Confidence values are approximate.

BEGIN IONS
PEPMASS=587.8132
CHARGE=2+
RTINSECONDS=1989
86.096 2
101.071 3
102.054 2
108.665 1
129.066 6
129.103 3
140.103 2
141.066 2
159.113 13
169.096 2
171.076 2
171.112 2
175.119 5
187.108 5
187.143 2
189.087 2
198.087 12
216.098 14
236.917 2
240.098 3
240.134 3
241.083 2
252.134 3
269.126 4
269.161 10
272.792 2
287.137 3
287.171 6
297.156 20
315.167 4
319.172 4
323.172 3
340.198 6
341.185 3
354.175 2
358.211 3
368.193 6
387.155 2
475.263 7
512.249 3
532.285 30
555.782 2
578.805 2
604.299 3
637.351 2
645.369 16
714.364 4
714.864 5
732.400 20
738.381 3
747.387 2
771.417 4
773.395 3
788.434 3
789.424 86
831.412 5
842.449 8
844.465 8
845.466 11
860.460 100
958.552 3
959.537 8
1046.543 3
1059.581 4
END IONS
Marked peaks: 860.460 y10, 789.424 y9, 532.285 y6, 297.156 b4-H2O, 732.400 y8, 645.369 y7, 216.098 b3, 159.113 int(SV-CO), 198.087 b3-H2O, 842.449 y10-H2O, 959.537 y11, 475.263 y5, 129.066 b2, 368.193 b5-H2O, 287.171 a4, 187.108 int(SV), 175.119 y1, 771.417 y9-H2O, 315.167 b4, 319.172 y3, 101.071 a2, 512.249 b7-H2O, 86.096 imm. L/I, 171.112 int(VA), 578.805 precursor-H2O 2+, 169.096 int(SV-H2O)
Possible identities:
1. GASVAGSLGGVGSR (firm, 99%)
Modified residues: none | Monoisotopic mass: 1173.6102 Da | Matched intensity: 75% | Bond coverage: 10 of 13 | Order not shown by the fragments: G1-A2, G10-V11, G12-S13

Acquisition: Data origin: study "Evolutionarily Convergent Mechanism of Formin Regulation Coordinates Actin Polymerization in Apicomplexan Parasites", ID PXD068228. The sample is from Toxoplasma gondii ME49. The protease used was trypsin. Acquired on Orbitrap Eclipse.